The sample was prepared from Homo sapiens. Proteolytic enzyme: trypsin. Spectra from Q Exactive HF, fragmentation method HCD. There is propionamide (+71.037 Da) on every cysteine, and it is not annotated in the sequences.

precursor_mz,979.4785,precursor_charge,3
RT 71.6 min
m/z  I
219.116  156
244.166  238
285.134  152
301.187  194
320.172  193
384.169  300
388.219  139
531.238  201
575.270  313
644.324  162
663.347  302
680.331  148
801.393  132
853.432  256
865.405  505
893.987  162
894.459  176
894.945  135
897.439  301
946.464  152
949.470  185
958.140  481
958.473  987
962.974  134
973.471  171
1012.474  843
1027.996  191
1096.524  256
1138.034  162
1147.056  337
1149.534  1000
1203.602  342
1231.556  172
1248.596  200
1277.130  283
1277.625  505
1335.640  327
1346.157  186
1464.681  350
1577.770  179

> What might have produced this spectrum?
M[Oxidation]VHFLTHYADKIESVHFSDQFSGPK
P(correct): 0.99
Other candidates: none found

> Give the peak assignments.
219.116 a2
244.166 y2
285.134 internal HF
301.187 y3
320.172 b3-CH4SO
384.169 b3
388.219 y4
531.238 b4
575.270 y10++
644.324 b5
663.347 y6
680.331 b11++
801.393 b13++
853.432 y15++
865.405 y8
897.439 y23+++
946.464 y17++
958.140 p-CH4SO+++
958.473 p-CH4SO+++ iso1
962.974 b16++
973.471 p-H2O+++
1012.474 y9
1027.996 y18++
1096.524 y19++
1138.034 y20-H2O++
1147.056 y20++
1149.534 y10
1203.602 y21++
1231.556 b10
1248.596 y11
1277.130 y22++
1277.625 y22++ iso1
1335.640 y12
1464.681 y13
1577.770 y14